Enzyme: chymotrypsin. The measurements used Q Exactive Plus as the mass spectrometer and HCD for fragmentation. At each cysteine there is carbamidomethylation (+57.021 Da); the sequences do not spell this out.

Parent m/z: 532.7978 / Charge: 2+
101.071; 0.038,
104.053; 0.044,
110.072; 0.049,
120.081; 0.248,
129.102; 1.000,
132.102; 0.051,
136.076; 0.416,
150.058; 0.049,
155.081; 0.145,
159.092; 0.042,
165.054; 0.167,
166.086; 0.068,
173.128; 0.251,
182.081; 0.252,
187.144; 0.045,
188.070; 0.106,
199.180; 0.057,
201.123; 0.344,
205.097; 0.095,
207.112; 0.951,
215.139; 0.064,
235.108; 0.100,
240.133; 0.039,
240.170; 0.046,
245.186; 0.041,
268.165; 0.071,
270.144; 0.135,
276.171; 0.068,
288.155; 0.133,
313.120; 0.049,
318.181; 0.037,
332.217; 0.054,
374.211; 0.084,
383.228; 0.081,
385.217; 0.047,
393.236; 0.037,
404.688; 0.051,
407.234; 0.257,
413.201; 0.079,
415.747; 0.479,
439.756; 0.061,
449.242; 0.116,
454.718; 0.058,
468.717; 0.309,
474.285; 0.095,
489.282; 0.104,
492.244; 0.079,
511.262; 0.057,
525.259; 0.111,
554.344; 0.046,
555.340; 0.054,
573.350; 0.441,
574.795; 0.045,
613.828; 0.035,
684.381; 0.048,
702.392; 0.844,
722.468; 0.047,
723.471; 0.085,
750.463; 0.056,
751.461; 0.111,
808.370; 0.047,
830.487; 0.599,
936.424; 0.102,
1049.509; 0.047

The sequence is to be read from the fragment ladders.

With m/z 532.7978 and charge 2+, the precursor has a neutral mass of 1063.581 Da.

The y series goes from the C-terminus, and its starting value is water plus a proton (19.018):
y1 205.097: +186.079 = W
y2 318.181: +113.084 = L/I
y3 474.285: +156.104 = R
y4 573.350: +99.065 = V
y5 702.392: +129.042 = E
y6 830.487: +128.095 = K
The last y ion falls 234.10 short of MH+, which corresponds to a gap consistent with A + Y, or F + S, or H + P

b ions: N-terminus first, starting mass one proton (1.007):
b2 235.108: +234.101 = a gap consistent with A + Y, or F + S, or H + P
b4 492.244: +257.136 = a gap consistent with A + W, or E + K, or R + T

Partial sequence: {234.101}KEVRLW. Mass does not tell L from I, so L stands for either.

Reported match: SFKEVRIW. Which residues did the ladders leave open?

SF accounts for the 234.101 gap (calc. 234.100).
Total: 1063.581 Da calculated, 1063.581 Da from the precursor.

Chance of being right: 99%
Assigned peaks:
immonium F 120.081
immonium W 159.092
y1 205.097
a2 207.112
b2 235.108
internal FK 276.171
y2 318.181
b6^2 374.211
internal EVR 385.217
y6-NH3^2 407.234
y6^2 415.747
y3 474.285
y7^2 489.282
b4 492.244
y4-H2O 555.340
y4 573.350
y5-H2O 684.381
y5 702.392
y6 830.487